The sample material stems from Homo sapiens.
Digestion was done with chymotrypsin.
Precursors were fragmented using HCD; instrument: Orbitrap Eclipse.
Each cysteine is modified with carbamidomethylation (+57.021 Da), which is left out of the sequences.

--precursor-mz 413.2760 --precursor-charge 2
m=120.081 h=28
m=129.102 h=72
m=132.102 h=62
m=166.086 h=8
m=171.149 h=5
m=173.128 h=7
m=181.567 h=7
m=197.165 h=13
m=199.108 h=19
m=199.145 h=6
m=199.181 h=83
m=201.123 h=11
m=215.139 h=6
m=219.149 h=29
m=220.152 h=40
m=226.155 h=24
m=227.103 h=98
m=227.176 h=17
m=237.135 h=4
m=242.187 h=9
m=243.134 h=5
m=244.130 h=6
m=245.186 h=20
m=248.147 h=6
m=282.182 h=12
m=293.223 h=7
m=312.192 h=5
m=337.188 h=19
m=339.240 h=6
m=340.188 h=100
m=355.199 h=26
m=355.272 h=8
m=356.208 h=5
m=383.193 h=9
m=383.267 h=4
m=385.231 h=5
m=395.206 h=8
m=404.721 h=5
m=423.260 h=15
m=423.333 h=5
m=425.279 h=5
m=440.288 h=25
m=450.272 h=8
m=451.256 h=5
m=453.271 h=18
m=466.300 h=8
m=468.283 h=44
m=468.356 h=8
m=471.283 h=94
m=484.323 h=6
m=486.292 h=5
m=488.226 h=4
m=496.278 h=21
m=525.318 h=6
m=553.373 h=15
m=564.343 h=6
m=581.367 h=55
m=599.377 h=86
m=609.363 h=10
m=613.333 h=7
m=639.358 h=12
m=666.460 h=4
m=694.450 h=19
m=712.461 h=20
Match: LLKPELL (75%); else ILKPELL (20%)
Observed mass: 824.537 Da
Fragment matches, assuming the first: 132.102 y1; 199.181 a2; 227.176 b2; 245.186 y2; 282.182 b5-H2O²⁺; 337.188 int KPE-H2O; 339.240 int LKP; 340.188 int PEL; 355.199 int KPE; 355.272 b3; 453.271 y4-H2O; 468.283 int LKPE; 471.283 y4; 553.373 a5; 564.343 b5-NH3; 581.367 b5; 599.377 y5; 666.460 a6; 694.450 b6; 712.461 y6